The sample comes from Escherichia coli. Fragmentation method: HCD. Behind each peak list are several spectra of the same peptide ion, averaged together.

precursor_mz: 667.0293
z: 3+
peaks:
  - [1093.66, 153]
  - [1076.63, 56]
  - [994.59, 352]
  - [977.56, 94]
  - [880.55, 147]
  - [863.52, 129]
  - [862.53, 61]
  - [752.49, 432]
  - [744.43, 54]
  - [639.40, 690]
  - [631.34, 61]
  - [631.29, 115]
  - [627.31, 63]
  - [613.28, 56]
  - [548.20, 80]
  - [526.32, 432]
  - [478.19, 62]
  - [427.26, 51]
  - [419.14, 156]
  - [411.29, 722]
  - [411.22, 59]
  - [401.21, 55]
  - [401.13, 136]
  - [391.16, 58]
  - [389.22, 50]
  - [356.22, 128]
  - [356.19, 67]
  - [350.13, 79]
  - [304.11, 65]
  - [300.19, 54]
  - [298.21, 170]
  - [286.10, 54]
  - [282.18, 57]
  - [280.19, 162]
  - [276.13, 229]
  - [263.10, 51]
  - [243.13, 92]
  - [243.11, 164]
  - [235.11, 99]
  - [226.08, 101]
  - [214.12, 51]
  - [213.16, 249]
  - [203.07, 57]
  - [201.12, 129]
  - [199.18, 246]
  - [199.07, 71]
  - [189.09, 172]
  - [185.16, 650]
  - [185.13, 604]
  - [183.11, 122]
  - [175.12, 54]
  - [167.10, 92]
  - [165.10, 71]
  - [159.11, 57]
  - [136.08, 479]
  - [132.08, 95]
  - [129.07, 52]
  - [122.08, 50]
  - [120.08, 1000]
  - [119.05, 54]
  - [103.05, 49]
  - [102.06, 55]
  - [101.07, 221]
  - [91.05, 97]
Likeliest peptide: VLSESDFQVNQLLDILR(+10) (prob. 99%)
Mods: a heavy SILAC label on R17; Monoisotopic mass: 1998.0661 Da; Protein: Nucleotide-binding protein YajQ (yajQ, P0A8E7); Residues: 50-66
Labelled peaks: 101.07 imm. Q | 102.06 imm. E | 120.08 imm. F | 183.11 internal-LS-H2O | 185.13 y1 | 185.16 a2 | 201.12 internal-LS | 203.07 internal-SD | 213.16 b2 | 214.12 internal-VN | 235.11 internal-DF-CO | 243.11 internal-NQ | 263.10 internal-DF | 276.13 internal-FQ | 282.18 b3-H2O | 286.10 internal-SES-H2O | 298.21 y2 | 300.19 b3 | 304.11 internal-SES | 350.13 internal-SDF | 356.19 internal-NQL | 391.16 internal-DFQ | 411.22 b4-H2O | 411.29 y3 | 419.14 internal-SESD | 478.19 internal-SDFQ | 526.32 y4 | 613.28 b6-H2O | 631.29 b6 | 639.40 y5 | 752.49 y6 | 862.53 y7-H2O | 863.52 y7-NH3 | 880.55 y7 | 977.56 y8-NH3 | 994.59 y8 | 1076.63 y9-NH3 | 1093.66 y9